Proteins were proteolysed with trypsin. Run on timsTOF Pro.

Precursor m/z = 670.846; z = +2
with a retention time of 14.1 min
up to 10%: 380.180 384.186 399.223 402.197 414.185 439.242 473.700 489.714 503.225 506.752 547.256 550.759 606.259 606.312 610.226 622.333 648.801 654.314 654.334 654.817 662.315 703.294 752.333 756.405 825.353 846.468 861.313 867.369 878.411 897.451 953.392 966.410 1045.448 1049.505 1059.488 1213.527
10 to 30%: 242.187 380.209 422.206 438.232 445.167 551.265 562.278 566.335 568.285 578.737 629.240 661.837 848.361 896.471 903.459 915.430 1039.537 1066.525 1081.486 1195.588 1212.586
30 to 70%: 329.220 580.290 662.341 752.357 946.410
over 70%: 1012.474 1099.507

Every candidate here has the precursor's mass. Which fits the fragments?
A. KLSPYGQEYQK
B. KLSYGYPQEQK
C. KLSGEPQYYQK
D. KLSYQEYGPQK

Answer: A

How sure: 99%
Marked peaks: y8 at 1012.474, y9 at 1099.507, b3 at 329.220, parent-NH3^2 at 662.341, y6 at 752.357, y7 at 915.430, parent-H2O^2 at 661.837, b8 at 903.459, y10 at 1212.586, y3 at 438.232, b2 at 242.187, y9-H2O at 1081.486, b9 at 1066.525, b7-H2O at 756.405, b9-NH3 at 1049.505